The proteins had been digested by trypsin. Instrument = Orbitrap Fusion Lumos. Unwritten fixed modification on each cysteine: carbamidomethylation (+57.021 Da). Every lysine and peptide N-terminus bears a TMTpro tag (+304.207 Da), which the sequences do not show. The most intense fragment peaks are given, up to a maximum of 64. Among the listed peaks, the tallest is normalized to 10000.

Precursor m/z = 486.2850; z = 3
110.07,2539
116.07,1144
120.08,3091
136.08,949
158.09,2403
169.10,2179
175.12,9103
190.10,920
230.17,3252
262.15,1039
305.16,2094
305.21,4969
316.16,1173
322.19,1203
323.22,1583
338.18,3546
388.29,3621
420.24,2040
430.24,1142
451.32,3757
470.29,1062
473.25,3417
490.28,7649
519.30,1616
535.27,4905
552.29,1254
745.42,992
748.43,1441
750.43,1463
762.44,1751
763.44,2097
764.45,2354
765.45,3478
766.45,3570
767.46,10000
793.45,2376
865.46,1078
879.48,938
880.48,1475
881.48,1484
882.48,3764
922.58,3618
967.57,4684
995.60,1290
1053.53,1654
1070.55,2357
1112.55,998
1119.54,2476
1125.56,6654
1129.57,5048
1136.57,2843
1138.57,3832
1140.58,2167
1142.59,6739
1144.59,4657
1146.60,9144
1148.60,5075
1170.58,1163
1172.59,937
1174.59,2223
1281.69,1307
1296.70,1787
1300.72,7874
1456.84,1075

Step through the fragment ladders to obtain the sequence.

The precursor appears at m/z 486.2850 with charge 3+; its neutral mass is 1455.833 Da.

y series, read from the C-terminus, starting from water plus a proton (19.018):
y1 175.12: +156.10 = R
y2 322.19: +147.07 = F
y4 490.28: +168.09 = possibly A + P
y5 922.58: +432.30 = K(+304.21)
Gap between the last y ion and the whole peptide (MH+): 534.26 = perhaps D + D, after taking off the terminal +304.21

Reading from the N-terminal end, the b series starts at a proton (1.007):
b1 420.24: +419.23 = D with the terminal +304.21
b2 535.27: +115.03 = D
b3 967.57: +432.30 = K(+304.21)

Putting the steps together: DDK{168.09}FR. This is not a full sequence.

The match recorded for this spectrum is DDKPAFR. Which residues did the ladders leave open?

Gap 168.09 -> PA (168.090)
The whole peptide comes to 1455.833 Da, against 1455.833 measured.

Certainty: firm, 99%
Fragment ions:
y1 175.12
y4 490.28
intact tag 305.21
b2 535.27
b3 967.57
y5 922.58
y4-NH3 473.25
imm F 120.08
y1-NH3 158.09
y2-NH3 305.16
b1 420.24
y6^2+ 519.30
y2 322.19
int. PAF 316.16
prec 1456.84